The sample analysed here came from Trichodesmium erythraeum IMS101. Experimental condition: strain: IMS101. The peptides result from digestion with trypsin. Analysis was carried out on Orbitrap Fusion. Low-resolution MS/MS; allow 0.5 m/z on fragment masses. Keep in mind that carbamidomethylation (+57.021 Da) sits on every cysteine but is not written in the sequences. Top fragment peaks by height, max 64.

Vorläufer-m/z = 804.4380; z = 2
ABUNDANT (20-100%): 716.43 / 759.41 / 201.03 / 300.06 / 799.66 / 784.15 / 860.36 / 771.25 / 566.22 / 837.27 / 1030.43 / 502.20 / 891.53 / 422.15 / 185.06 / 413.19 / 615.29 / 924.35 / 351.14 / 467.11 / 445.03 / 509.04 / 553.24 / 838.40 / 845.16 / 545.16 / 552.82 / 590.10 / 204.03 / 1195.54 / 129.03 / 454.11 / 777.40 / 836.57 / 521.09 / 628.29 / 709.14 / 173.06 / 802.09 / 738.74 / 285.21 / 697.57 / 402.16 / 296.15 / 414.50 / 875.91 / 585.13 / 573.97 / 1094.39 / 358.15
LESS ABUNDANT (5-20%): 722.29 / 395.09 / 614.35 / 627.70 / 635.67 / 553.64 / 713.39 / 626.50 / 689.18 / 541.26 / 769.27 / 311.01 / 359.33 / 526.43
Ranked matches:
  TVVITGISGTLGSAM[+15.9949]GK, secure
Formula: C68H122N18O24S; Calculated monoisotopic mass: 1606.8600 Da; Precursor error: +0.9 ppm; Backbone bonds with an ion: 11 of 16; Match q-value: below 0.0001; Protein match: NAD-dependent epimerase/dehydratase domain-containing protein (Tery_1076, Q116X9); Protein positions: 3-19; Species: Trichodesmium erythraeum; Residues whose order the peaks leave open: T1-V2, G6-I7, G9-L11, G16-K17
Marked peaks: 129.03 = y(1)-H2O, 173.06 = a(2), 201.03 = b(2), 204.03 = y(2), 300.06 = b(3), 351.14 = y(3), 395.09 = b(4)-H2O, 413.19 = b(4), 422.15 = y(4), 509.04 = y(5), 553.24 = b(6)-H2O, 566.22 = y(6), 771.25 = b(8), 837.27 = y(9), 838.40 = y(9) isotope, 924.35 = y(10), 1094.39 = y(12), 1195.54 = y(13)